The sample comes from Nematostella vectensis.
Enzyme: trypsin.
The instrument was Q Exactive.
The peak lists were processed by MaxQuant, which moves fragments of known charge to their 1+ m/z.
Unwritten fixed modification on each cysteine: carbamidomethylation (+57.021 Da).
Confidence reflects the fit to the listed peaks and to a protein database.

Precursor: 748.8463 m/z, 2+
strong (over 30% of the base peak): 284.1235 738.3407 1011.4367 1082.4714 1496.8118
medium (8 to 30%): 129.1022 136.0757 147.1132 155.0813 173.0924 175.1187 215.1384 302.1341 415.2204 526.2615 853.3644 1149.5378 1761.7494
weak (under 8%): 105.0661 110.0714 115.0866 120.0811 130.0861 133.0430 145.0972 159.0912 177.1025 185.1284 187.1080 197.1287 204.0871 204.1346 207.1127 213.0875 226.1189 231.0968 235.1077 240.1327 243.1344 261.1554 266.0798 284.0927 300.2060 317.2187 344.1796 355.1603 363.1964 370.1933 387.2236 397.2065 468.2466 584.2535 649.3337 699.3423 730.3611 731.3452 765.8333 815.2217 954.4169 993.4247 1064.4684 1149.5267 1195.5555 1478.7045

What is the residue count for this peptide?
Number of residues: 14.

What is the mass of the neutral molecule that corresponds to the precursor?
Subtract 1.00728 from the m/z and multiply the result by 2: 1495.678 Da.

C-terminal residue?
That is arginine (R).

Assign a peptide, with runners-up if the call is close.
ATELAGTDPDYSTR, 99%

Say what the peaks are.
136.0757: immonium Y
145.0972: a2
155.0813: b2-H2O
173.0924: b2
175.1187: y1
185.1284: int(LA)
213.0875: int(DP)
215.1384: int(EL-CO)
231.0968: int(TE)
243.1344: int(EL)
284.1235: b3-H2O
302.1341: b3
344.1796: int(TEL)
363.1964: y3
387.2236: a4
397.2065: b4-H2O
415.2204: b4
468.2466: b5-H2O
526.2615: y4
738.3407: y6
853.3644: y7
954.4169: y8
993.4247: y9-H2O
1011.4367: y9
1064.4684: y10-H2O
1082.4714: y10
1195.5555: y11